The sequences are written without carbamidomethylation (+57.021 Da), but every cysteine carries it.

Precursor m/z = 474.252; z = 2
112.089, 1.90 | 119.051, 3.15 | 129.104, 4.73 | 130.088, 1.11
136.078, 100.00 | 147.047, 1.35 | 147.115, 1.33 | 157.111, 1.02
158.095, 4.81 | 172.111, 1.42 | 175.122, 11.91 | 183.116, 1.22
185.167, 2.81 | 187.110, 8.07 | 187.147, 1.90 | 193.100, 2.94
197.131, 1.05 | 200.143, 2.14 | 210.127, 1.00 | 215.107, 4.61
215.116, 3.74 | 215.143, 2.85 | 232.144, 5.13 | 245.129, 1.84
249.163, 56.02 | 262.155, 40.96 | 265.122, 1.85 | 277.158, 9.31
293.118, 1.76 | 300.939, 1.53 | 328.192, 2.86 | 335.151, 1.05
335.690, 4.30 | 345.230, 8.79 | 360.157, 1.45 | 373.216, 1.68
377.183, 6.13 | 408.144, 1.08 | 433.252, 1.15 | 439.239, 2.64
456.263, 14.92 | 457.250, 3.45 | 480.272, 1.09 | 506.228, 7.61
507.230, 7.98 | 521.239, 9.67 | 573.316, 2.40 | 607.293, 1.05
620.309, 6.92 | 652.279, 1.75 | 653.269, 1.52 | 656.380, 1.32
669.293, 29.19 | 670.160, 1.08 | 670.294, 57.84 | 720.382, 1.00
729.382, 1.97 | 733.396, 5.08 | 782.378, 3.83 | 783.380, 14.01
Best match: DVLVSSDGR
Est. probability: 0.90
Molecular formula: C38H66N12O16
Calculated monoisotopic mass: 946.4720 Da
Backbone bonds with an ion: 5 of 8
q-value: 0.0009
Source protein: Porphobilinogen deaminase (hemC, A0A1D2LKC4)
Organism: Brochothrix thermosphacta
Neutral mass: 946.489 Da
Identified fragments:
112.089, 1.90 "imm(R-NH3)" | 119.051, 3.15 "?" | 129.104, 4.73 "?" | 130.088, 1.11 "?"
136.078, 100.00 "?" | 147.047, 1.35 "?" | 147.115, 1.33 "?" | 157.111, 1.02 "y1-H2O"
158.095, 4.81 "y1-NH3" | 172.111, 1.42 "?" | 175.122, 11.91 "y1" | 183.116, 1.22 "?"
185.167, 2.81 "?" | 187.110, 8.07 "a2" | 187.147, 1.90 "?" | 193.100, 2.94 "?"
197.131, 1.05 "?" | 200.143, 2.14 "?" | 210.127, 1.00 "?" | 215.107, 4.61 "b2"
215.116, 3.74 "y2-NH3" | 215.143, 2.85 "?" | 232.144, 5.13 "y2" | 245.129, 1.84 "?"
249.163, 56.02 "?" | 262.155, 40.96 "?" | 265.122, 1.85 "?" | 277.158, 9.31 "?"
293.118, 1.76 "?" | 300.939, 1.53 "?" | 328.192, 2.86 "b3" | 335.151, 1.05 "?"
335.690, 4.30 "?" | 345.230, 8.79 "?" | 360.157, 1.45 "?" | 373.216, 1.68 "?"
377.183, 6.13 "?" | 408.144, 1.08 "?" | 433.252, 1.15 "?" | 439.239, 2.64 "?"
456.263, 14.92 "?" | 457.250, 3.45 "?" | 480.272, 1.09 "?" | 506.228, 7.61 "?"
507.230, 7.98 "?" | 521.239, 9.67 "y5" | 573.316, 2.40 "?" | 607.293, 1.05 "?"
620.309, 6.92 "y6" | 652.279, 1.75 "?" | 653.269, 1.52 "?" | 656.380, 1.32 "?"
669.293, 29.19 "?" | 670.160, 1.08 "?" | 670.294, 57.84 "?" | 720.382, 1.00 "?"
729.382, 1.97 "?" | 733.396, 5.08 "y7" | 782.378, 3.83 "?" | 783.380, 14.01 "?"
Likely also present: YLYEDSR/2 at m/z 473.23, with y2 = 262.155, b2 = 277.158, y3 = 377.183, y4 = 506.228, y5 = 669.293, y6 = 782.378

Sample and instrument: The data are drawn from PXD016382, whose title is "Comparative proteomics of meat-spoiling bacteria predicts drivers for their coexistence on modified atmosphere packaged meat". The sample: material: bacterial cells; medium: meat simulation medium; time: exponential growth phase. Proteins were subjected to digestion with trypsin. Note that the data were acquired on Q Exactive HF-X with HCD fragmentation.